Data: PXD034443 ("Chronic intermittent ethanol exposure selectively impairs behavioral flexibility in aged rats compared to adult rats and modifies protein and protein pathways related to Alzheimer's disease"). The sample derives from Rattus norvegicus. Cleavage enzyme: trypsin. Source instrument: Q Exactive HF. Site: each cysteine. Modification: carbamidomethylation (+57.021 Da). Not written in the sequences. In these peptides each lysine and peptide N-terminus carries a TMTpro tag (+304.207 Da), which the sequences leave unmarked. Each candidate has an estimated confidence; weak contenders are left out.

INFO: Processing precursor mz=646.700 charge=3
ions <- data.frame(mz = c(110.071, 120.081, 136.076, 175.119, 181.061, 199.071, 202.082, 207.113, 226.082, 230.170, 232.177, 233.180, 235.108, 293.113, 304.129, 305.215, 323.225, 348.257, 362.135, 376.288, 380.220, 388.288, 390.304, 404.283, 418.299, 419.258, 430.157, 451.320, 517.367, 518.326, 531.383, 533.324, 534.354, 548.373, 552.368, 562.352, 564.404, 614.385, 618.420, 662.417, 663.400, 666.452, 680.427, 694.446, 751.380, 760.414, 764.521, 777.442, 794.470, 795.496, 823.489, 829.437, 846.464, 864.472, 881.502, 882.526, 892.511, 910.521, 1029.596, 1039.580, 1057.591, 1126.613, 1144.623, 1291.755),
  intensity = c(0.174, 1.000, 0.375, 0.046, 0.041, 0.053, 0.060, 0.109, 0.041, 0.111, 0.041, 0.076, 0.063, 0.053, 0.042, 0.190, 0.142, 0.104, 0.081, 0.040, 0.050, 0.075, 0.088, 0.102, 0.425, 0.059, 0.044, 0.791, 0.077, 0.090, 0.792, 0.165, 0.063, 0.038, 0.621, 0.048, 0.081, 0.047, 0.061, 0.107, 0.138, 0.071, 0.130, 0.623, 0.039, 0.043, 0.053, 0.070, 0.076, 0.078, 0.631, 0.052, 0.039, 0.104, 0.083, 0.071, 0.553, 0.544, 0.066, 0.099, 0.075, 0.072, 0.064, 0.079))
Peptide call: LLYESFSNQTK
How sure: 99%
Molecular formula: C76[13C]14H142N16[15N]4O26
Cleavages seen: 10 of 10
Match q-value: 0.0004
Stretches of unproven order: none
Matched peaks:
ion	m/z
y1 +K	451.320
y2 +T	552.368
y3 +Q	680.427
y4 +N	794.470
y5 +S	881.502
b1 +L	418.299
b2 +L	531.383
b3 +Y	694.446
b4 +E	823.489
b5 +S	910.521
b6 +F	1057.591
b7 +S	1144.623
y2-H2O	534.354
y3-H2O	662.417
y3-NH3	663.400
y4-NH3	777.442
y5-NH3	864.472
b5-H2O	892.511
b6-H2O	1039.580
b7-H2O	1126.613
a1	390.304
a3	666.452
a4	795.496
a5	882.526
a6	1029.596
int SN	202.082
int SF-CO	207.113
int SF	235.108
int YE	293.113
F immonium	120.081
Y immonium	136.076
cleaved tag	305.215